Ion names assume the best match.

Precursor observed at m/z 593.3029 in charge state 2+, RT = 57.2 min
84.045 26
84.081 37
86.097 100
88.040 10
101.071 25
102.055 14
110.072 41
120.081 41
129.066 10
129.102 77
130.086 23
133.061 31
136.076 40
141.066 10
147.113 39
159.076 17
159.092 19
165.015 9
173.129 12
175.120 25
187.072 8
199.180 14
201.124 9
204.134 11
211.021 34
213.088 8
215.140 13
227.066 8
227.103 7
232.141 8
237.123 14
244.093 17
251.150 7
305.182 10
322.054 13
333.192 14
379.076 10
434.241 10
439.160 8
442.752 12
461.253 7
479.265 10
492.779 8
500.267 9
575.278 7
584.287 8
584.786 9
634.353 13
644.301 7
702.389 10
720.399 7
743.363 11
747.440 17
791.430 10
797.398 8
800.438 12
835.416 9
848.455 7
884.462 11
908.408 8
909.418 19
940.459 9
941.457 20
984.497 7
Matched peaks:
147.113: y1 +K
333.192: y2 +W
434.241: y3 +T
634.353: y5 +TV
747.440: y6 +L
442.752: y7²⁺ +H
500.267: y8²⁺ +N[Deamidated]
187.072: b2 +GE
439.160: b4 +N[Deamidated]H
129.102: y1-H2O
130.086: y1-NH3
159.076: a2
584.287: p-H2O²⁺
584.786: p-NH3²⁺
84.045: imm(E-H2O)
84.081: imm(K-NH3)
86.097: imm(L/I)
102.055: imm(E)
110.072: imm(H)
159.092: imm(W)
Putative IDs:
1) GEN[Deamidated]HLTVTWK [99%]
Elemental formula: C53H80N14O17; Calculated mass: 1184.5826 Da; Precursor error: +7.3 ppm; Taxon: Homo sapiens; Neutral mass: 1184.591 Da; Order not shown by the fragments: G1-E2, T6-V7

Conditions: Sampled organism(s): Homo sapiens. Recorded for this sample: material: anti-Flag immunoprecipitate from whole-cell lysate; extract: Flag affinity pull-down, SDS-PAGE gel bands. The enzyme used for digestion was trypsin. The mass spectrometer used was Q Exactive HF, with HCD as the fragmentation method.